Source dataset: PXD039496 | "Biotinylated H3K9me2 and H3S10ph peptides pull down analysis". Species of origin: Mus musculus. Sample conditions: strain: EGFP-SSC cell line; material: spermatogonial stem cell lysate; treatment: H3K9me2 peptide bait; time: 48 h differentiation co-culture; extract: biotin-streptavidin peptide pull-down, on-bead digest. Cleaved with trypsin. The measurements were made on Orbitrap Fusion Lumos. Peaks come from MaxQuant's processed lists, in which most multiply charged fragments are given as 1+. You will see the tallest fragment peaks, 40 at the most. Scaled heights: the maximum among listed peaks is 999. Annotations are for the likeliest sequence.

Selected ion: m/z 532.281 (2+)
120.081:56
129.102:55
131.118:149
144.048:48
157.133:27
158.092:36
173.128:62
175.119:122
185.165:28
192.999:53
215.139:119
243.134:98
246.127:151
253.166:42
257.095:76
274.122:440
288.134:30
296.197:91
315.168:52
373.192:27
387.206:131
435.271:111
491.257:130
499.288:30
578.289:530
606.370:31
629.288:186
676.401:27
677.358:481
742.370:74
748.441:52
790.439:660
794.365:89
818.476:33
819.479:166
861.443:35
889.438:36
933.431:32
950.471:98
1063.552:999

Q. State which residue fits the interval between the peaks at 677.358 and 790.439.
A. The gap is 113.081, which matches leucine or isoleucine (L/I), residue mass 113.084.

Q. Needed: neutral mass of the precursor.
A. 1062.547 Da; that is (m/z − 1.00728) times 2.

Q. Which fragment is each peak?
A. 1063.552 = precursor, 790.439 = y8, 578.289 = y6, 677.358 = y7, 274.122 = b2, 246.127 = a2, 387.206 = b3, 491.257 = y5, 175.119 = y1, 950.471 = y9, 158.092 = y1-17, 889.438 = b9, 373.192 = int. C[+57.0215]LV

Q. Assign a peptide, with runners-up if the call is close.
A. LC[+57.0215]LVSGTTGR
How sure: very strong, 99%

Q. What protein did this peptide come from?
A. URB2 ribosome biogenesis 2 homolog (S. cerevisiae) (Urb2, E9Q7L1), residues 1098 to 1107.

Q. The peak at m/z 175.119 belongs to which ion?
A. The peak at m/z 175.119 belongs to y1, i.e. the last residue (R), charge 1+.